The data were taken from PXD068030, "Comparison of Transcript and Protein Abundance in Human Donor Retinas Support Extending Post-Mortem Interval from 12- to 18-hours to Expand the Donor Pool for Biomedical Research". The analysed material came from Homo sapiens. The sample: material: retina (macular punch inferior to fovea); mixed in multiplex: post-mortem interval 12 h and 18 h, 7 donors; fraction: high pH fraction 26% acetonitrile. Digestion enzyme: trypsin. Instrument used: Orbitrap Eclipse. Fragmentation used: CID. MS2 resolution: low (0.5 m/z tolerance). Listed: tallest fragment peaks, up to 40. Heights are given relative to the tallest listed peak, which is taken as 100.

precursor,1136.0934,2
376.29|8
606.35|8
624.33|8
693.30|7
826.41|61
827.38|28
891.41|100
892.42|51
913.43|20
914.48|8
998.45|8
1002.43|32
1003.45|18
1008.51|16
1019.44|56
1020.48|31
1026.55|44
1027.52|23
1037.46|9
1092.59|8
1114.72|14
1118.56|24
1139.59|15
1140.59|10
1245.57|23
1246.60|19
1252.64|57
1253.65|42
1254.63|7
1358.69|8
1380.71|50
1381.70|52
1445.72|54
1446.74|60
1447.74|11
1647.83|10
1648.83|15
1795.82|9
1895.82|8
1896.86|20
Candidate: [+304.2071]-ATFSDSLLIQPTSAGSTDR (very strong, 99%)
Formula: C91[13C]7H160N24[15N]2O35
Intensity explained: 90%
Backbone bonds with an ion: 9 of 18
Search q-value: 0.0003
Observed mass: 2270.172 Da
Residues whose order the peaks leave open: T2-F3, S4-D5, P11-T12, S13-R19
Peak assignments:
693.30: y7
891.41: y9
1019.44: y10
1245.57: y12
1358.69: y13
1445.72: y14
1647.83: y16
1895.82: y18
376.29: b1
624.33: b3
826.41: b5
913.43: b6
1026.55: b7
1139.59: b8
1252.64: b9
1380.71: b10
1002.43: y10-NH3
1008.51: b7-H2O
1648.83: b13-NH3
998.45: a7
606.35: b3-H2O or y6
827.38: b5 M+1
892.42: y9 M+1
914.48: b6 M+1
1003.45: y10-NH3 M+1
1020.48: y10 M+1
1027.52: b7 M+1
1140.59: b8 M+1
1246.60: y12 M+1
1253.65: b9 M+1
1381.70: b10 M+1
1446.74: y14 M+1